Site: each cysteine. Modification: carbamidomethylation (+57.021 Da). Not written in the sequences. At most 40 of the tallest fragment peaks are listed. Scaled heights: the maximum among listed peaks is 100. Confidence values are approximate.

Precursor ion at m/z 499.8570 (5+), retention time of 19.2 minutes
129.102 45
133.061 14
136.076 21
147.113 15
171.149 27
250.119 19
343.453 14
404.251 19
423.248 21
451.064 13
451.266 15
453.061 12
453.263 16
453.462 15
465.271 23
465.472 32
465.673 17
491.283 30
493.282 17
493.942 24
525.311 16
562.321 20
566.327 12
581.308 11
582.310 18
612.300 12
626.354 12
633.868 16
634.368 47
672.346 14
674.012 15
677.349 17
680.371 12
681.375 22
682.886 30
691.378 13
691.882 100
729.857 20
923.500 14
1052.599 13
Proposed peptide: VVNYPKDNKRKMDETDASSAVK
How sure: high, 90%
Mods: none; Molecular formula: C105H175N31O37S; Monoisotopic mass: 2494.2486 Da; Mass error: +0.0 ppm; Intensity explained: 25%; Bonds covered: 6 of 21; Protein's organism: Homo sapiens; Precursor neutral mass: 2494.249 Da
Peak labels: y1-18 at 129.102 | imm Y at 136.076 | y1 at 147.113 | a2 at 171.149 | y4 at 404.251 | y5 at 491.283 | y6 at 562.321 | y18(3+) at 674.012 | y7 at 677.349

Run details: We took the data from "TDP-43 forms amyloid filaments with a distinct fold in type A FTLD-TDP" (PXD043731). The sample material stems from Homo sapiens. Sarkosyl-insoluble, pronase-treated TDP-43 filaments dissolved in HFIP, reduced, alkylated, chymotrypsin-digested, STAGE-tip fractionated; nanoLC C18 (HSS T3) on Orbitrap Eclipse, DDA HCD MS2. Enzyme used for proteolysis: chymotrypsin. The peptide ions were fragmented by HCD; the mass spectrometer was Orbitrap Eclipse.